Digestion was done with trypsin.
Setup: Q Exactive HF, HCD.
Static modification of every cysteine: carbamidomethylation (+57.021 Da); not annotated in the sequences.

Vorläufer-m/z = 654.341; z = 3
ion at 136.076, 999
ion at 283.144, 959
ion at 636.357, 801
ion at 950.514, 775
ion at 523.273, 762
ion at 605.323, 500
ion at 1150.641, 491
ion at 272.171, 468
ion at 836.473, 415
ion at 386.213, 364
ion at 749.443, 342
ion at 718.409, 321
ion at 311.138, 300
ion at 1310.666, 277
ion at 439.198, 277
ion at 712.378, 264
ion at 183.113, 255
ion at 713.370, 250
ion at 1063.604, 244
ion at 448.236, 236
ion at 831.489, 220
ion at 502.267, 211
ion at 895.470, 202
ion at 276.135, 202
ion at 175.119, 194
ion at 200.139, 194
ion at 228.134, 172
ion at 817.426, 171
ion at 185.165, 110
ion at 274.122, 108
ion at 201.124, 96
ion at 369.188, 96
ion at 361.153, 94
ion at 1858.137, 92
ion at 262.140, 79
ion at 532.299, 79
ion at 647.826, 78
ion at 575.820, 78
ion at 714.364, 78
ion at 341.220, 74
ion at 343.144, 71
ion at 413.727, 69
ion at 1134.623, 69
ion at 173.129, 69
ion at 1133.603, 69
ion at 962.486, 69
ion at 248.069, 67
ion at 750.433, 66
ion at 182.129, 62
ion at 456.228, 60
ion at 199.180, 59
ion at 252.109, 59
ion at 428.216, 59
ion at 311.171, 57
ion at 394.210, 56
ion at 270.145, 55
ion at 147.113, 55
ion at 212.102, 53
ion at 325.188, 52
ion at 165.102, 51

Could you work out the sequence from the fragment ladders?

For precursor m/z 654.341 and charge 3+: neutral mass 1960.001 Da.

For the y series, read from the C-terminus and start from water plus a proton (19.018):
y1 175.119: +156.101 = R
y2 272.171: +97.052 = P
y3 386.213: +114.042 = N
y4 523.273: +137.060 = H
y5 636.357: +113.084 = L/I
y6 749.443: +113.086 = L/I
y7 836.473: +87.030 = S
y8 950.514: +114.041 = N
y9 1063.604: +113.090 = L/I
y10 1150.641: +87.037 = S
y11 1310.666: +160.025 = C(+57.02)
Beyond the last y ion, up to the whole peptide (MH+): 650.34 = an open gap

b ladder, read from the N-terminal end, beginning with a proton (1.007):
b2 311.138: +310.131 = a gap, perhaps F + Y
b3 439.198: +128.060 = Q

Given the precursor mass, the b ion at 439.198 and the y ion at 1310.666 break bonds that are 212.15 apart: a gap, perhaps L/I + V

The steps fix [310.131 Da]Q[212.15 Da]CSLNSLLHNPR, where a mass stands for residues that they leave open. Leu and Ile weigh the same, so both are written L.

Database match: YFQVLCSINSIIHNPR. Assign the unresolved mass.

YF accounts for the 310.131 gap (calc. 310.132).
VL accounts for the 212.15 gap (calc. 212.152).
Its calculated mass is 1959.999 Da, and the precursor gives 1960.001.

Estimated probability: 99%
Fragment ions: y1 at 175.119; y2 at 272.171; y3 at 386.213; y4 at 523.273; y4^2+ at 262.140; y5 at 636.357; y6 at 749.443; y7 at 836.473; y8 at 950.514; y9 at 1063.604; y9^2+ at 532.299; y10 at 1150.641; y10^2+ at 575.820; y11 at 1310.666; y12^2+ at 712.378; b2 at 311.138; b3 at 439.198; y3-17 at 369.188; y10-17 at 1133.603; y14-17^2+ at 817.426; a2 at 283.144; int. SI-28 at 173.129; int. SI-18 at 183.113; int. QV-28 at 200.139; int. SI at 201.124; int. NP at 212.102; int. QV at 228.134; int. CS at 248.069; int. HN at 252.109; int. LC at 274.122; int. FQ at 276.135; int. QVL at 341.220; int. LCS-18 at 343.144; int. LCS at 361.153; Imm-Y at 136.076